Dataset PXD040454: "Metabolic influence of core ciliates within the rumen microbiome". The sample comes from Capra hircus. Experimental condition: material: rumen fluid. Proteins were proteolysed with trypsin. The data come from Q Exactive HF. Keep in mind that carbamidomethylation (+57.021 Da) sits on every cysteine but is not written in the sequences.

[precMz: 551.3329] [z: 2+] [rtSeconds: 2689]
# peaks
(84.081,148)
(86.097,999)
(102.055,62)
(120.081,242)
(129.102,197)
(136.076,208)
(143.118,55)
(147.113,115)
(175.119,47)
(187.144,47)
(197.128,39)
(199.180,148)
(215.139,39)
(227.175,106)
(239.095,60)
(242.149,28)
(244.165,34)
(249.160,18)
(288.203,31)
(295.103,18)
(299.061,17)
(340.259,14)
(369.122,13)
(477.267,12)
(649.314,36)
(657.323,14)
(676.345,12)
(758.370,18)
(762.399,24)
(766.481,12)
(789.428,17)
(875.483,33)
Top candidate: LLLIGDSSVGK (prob. 0.65)
Fragment matches: 84.081 imm K-17 | 86.097 imm L/I | 129.102 y1-18 | 147.113 y1 | 199.180 a2 | 227.175 b2 | 340.259 b3 | 477.267 y5 | 649.314 y7 | 762.399 y8 | 875.483 y9